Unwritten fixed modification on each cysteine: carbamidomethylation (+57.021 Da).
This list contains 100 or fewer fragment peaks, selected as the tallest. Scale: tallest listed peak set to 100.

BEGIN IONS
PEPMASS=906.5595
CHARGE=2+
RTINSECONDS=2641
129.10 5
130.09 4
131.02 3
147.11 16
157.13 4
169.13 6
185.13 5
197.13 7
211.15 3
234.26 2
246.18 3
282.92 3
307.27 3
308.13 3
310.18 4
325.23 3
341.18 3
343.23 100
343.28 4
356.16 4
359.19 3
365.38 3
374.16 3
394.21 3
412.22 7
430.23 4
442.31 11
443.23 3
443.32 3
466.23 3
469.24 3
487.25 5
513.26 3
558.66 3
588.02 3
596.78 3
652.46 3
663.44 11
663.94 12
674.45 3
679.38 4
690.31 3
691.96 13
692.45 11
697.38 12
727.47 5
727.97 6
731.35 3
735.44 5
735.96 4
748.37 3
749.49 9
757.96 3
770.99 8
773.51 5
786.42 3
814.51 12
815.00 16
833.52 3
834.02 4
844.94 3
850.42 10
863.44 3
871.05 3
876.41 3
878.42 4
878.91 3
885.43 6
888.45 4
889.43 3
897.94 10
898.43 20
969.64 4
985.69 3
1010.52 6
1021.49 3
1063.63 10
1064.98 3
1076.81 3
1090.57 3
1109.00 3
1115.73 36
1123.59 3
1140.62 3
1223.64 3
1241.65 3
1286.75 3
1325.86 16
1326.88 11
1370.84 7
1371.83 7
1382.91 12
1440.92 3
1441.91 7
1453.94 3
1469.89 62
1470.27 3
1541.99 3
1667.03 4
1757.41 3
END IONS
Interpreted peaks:
* 147.11 = y1 +K
* 246.18 = y2 +V
* 343.23 = y3 +P
* 442.31 = y4 +V
* 749.49 = y7 +PPI
* 1115.73 = y10 +PIR
* 1325.86 = y12 +PI
* 663.44 = y12++
* 1382.91 = y13 +G
* 691.96 = y13++
* 1453.94 = y14 +A
* 727.47 = y14++
* 770.99 = y15++ +S
* 814.51 = y16++ +S
* 871.05 = y17++ +L
* 185.13 = b2 +AL
* 359.19 = b4 +SS
* 430.23 = b5 +A
* 487.25 = b6 +G
* 697.38 = b8 +PI
* 1063.63 = b11 +PIR
* 1370.84 = b14 +PPI
* 1469.89 = b15 +V
* 735.44 = b15++
* 833.52 = b17++ +PV
* 129.10 = y1-H2O
* 130.09 = y1-NH3
* 325.23 = y3-H2O
* 341.18 = b4-H2O
* 412.22 = b5-H2O
* 469.24 = b6-H2O
* 679.38 = b8-H2O
* 157.13 = a2
* 169.13 = internal-VP-CO
* 197.13 = internal-VP
* 211.15 = internal-PI
* 663.94 = y12++ iso1
* 727.97 = y14++ iso1
* 815.00 = y16++ iso1
* 834.02 = b17++ iso1
* 1371.83 = b14 iso1
Rank 1: ALSSAGPIPIRPPIVPVK - 0.99
PTMs: none
Error: +0.6 ppm
Intensity explained: 66%
Bonds covered: 12 of 17
Residues the ladder does not order: P7-I8, P9-R11, P12-I14

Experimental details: Sample conditions: run type: standard. Fragmentation = HCD. Origin: chemical peptide synthesis.